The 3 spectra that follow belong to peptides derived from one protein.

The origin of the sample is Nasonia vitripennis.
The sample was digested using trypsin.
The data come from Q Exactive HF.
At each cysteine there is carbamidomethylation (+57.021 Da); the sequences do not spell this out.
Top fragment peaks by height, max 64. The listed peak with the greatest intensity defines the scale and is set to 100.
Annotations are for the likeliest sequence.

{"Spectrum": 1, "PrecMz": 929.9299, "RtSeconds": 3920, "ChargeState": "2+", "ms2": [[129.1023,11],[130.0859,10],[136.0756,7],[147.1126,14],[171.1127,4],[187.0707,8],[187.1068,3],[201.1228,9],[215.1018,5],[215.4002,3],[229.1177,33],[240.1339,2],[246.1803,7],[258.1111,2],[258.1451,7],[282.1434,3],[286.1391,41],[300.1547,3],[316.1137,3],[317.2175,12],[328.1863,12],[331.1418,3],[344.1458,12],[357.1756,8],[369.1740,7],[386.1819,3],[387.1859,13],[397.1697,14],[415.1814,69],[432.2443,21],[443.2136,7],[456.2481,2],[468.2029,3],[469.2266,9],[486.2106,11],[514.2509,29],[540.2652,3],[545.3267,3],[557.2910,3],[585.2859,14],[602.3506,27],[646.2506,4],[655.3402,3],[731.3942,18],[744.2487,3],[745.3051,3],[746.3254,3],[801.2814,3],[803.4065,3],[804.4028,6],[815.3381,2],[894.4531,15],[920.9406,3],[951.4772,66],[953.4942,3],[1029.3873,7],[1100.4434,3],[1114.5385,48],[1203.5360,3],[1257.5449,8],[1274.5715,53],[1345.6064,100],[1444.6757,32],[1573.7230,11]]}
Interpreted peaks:
ion	m/z
y1 +K	147.1126
y2 +V	246.1803
y3 +A	317.2175
y4 +D	432.2443
y5 +I	545.3267
y6 +G	602.3506
y7 +E	731.3942
y8 +Y	894.4531
y9 +G	951.4772
y10 +Y	1114.5385
y11 +C	1274.5715
y12 +A	1345.6064
y13 +V	1444.6757
y14 +E	1573.7230
b2 +AD	187.0707
b3 +V	286.1391
b4 +E	415.1814
b5 +V	514.2509
b6 +A	585.2859
y1-H2O	129.1023
y1-NH3	130.0859
y11-NH3	1257.5449
b4-H2O	397.1697
a3	258.1451
a4	387.1859
a6	557.2910
int VA	171.1127
int DV-CO	187.1068
int VE-CO	201.1228
int DV	215.1018
int VE	229.1177
int EVA-H2O	282.1434
int EVA	300.1547
int VEV	328.1863
int VAC	331.1418
int DVE	344.1458
int GIDA	357.1756
int DVEV	443.2136
immonium Y	136.0756
Best hit: ADVEVACYGYEGIDAVK [99%]

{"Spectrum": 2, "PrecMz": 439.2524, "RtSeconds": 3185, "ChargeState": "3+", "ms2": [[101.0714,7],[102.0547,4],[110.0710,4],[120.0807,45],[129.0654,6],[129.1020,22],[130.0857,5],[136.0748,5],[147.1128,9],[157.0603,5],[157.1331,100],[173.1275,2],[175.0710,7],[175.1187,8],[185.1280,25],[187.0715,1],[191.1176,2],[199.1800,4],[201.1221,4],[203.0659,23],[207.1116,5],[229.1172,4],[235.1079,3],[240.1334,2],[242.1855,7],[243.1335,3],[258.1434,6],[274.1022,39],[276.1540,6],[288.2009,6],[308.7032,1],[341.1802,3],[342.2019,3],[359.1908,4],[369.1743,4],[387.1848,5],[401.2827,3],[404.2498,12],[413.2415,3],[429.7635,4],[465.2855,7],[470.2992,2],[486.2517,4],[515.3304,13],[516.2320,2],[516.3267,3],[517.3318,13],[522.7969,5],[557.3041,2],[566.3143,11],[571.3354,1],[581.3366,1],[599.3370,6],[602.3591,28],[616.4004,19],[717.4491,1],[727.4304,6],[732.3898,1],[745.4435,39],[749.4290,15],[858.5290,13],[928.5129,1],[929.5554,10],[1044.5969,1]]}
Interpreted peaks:
ion	m/z
y1 +K	147.1128
y2 +E	276.1540
y3 +K	404.2498
y4 +I	517.3318
y5 +V	616.4004
y5++	308.7032
y6 +E	745.4435
y7 +I	858.5290
y7++	429.7635
y8 +A	929.5554
y8++	465.2855
y9 +D	1044.5969
y9++	522.7969
y10++ +S	566.3143
b2 +AL	185.1280
b4 +SD	387.1848
y1-H2O	129.1020
y1-NH3	130.0857
y2-H2O	258.1434
y6-H2O	727.4304
y10-H2O++	557.3041
b4-H2O	369.1743
a2	157.1331
a4	359.1908
int LS-CO	173.1275
int SD-CO	175.0710
int DA	187.0715
int LS	201.1221
int SD	203.0659
int EV	229.1172
int IK	242.1855
int IE	243.1335
int SDA	274.1022
int IEV	342.2019
int EVIK	470.2992
immonium E	102.0547
Best hit: ALSDAIEVIKEK [99%]

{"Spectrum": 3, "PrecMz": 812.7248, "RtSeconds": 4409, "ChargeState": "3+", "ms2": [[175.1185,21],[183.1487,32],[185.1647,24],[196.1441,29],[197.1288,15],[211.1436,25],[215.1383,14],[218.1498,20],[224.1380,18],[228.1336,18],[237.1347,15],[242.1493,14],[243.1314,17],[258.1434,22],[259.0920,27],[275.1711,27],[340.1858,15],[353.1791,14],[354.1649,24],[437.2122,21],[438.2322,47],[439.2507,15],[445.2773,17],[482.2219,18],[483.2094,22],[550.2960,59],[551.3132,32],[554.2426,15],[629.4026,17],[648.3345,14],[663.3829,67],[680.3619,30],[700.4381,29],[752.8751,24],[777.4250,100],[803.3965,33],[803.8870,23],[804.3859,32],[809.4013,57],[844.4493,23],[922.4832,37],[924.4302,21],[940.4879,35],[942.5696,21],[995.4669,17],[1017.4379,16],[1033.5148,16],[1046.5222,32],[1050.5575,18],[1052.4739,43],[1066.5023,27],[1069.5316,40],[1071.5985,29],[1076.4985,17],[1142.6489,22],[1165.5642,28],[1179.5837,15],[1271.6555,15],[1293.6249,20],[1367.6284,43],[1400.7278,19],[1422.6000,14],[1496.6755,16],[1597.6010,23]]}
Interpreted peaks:
ion	m/z
y2 +QK	275.1711
y3 +Y	438.2322
y4 +L	551.3132
y5 +E	680.3619
y6 +E	809.4013
y7 +L	922.4832
y8 +Q	1050.5575
y9 +D	1165.5642
y11 +SD	1367.6284
y12 +E	1496.6755
b2 +HV	237.1347
b4 +AE	437.2122
b5 +L	550.2960
b6 +L	663.3829
b7 +N	777.4250
b8 +Y	940.4879
b9 +E	1069.5316
y2-NH3	258.1434
y8-NH3	1033.5148
int EL-CO	215.1383
int LN	228.1336
int QL	242.1493
int EL	243.1314
int EE	259.0920
Best hit: HVAELLNYESDDQLEELYQK [99%]

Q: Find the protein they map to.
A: Eukaryotic translation initiation factor 2 subunit 1 (100119627, A0A7M7G423).

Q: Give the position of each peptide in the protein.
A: HVAELLNYESDDQLEELYQK (113-132), ADVEVACYGYEGIDAVK (192-208), ALSDAIEVIKEK (249-260).

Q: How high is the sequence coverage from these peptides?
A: Coverage: 49 of 334 residues, 15%.